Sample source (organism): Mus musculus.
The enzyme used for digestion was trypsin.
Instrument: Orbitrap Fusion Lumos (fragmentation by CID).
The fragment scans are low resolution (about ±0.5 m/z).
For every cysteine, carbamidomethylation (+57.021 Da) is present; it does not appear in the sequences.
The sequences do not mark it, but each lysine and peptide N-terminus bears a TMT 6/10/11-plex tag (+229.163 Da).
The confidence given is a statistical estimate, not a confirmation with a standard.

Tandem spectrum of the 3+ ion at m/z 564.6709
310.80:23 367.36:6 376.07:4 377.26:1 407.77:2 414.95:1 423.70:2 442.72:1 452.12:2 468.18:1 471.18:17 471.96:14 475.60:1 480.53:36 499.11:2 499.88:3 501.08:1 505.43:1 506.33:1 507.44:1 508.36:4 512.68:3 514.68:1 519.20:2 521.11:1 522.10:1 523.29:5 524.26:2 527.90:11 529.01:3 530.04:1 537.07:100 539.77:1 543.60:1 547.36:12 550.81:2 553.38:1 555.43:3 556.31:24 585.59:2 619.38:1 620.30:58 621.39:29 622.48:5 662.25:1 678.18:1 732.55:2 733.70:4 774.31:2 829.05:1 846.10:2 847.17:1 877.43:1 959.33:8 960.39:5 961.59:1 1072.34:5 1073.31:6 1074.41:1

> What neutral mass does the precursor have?
1690.991 Da, where the mass equals 3 times (m/z − 1.00728).

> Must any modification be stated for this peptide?
Modifications to report: none.

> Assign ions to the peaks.
310.80 y3 2+; 367.36 y4 2+; 376.07 y1; 377.26 y1 iso1; 471.18 b7-H2O 2+; 480.53 b7 2+; 499.11 b3-H2O; 523.29 y2; 524.26 y2 iso1; 527.90 b8-H2O 2+; 537.07 b8 2+; 620.30 y3; 621.39 y3 iso1; 959.33 b7; 960.39 b7 iso1; 1072.34 b8

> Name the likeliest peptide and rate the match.
- ATDDITLLPFK, probable

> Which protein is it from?
Unconventional myosin-VIIb (Myo7b, Q99MZ6), residues 1511 to 1521.

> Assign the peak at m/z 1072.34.
Identity of m/z 1072.34: b8 - the first 8 residues (ATDDITLL), charge 1+.

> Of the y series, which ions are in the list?
y1, y2, y3 and y4.